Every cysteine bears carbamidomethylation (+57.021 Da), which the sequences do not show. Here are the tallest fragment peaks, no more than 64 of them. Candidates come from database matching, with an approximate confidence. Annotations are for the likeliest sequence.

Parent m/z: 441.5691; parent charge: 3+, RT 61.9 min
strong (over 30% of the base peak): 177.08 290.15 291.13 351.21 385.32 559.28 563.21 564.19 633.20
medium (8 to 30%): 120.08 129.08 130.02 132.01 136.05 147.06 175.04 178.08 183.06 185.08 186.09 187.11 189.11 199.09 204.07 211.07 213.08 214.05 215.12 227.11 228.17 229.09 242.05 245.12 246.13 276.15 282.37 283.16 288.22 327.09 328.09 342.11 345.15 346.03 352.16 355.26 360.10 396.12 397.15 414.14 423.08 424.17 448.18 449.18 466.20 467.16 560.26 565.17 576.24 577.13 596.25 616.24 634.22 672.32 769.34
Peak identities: 175.04 is y1 +R, 288.22 is y2 +L, 448.18 is y3 +C, 576.24 is y4 +Q, 633.20 is y5 +G, 228.17 is b2 +IN, 327.09 is b3 +V, 414.14 is b4 +S, 211.07 is b2-NH3, 397.15 is b4-NH3, 559.28 is b5-H2O or y4-NH3, 136.05 is imm. Y, 449.18 is y3 iso1, 634.22 is y5 iso1
Putative peptide: INVSYLGQCLR (prob. 99%)
Theoretical neutral mass: 1321.6813 Da
Share of listed intensity explained: 20%
Cleavages seen: 8 of 10
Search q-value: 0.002
From protein: EF-hand domain-containing protein (A0A913XLK2)
Residues: 29-39
Observed mass: 1321.685 Da
Stretches of unproven order: I1-N2, Y5-L6

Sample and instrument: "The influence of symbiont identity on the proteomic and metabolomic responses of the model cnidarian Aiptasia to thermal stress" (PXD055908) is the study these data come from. The sample originates from Exaiptasia diaphana. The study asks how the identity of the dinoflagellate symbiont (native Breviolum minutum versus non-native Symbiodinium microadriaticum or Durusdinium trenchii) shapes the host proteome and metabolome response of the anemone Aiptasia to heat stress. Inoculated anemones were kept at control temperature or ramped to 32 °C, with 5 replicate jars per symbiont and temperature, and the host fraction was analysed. Experimental condition: material: host tissue fraction (symbionts removed). Protein digestion was performed with trypsin. How were the spectra acquired? On Orbitrap Fusion Lumos, using HCD. Expect fragment mass errors of up to 0.5 m/z.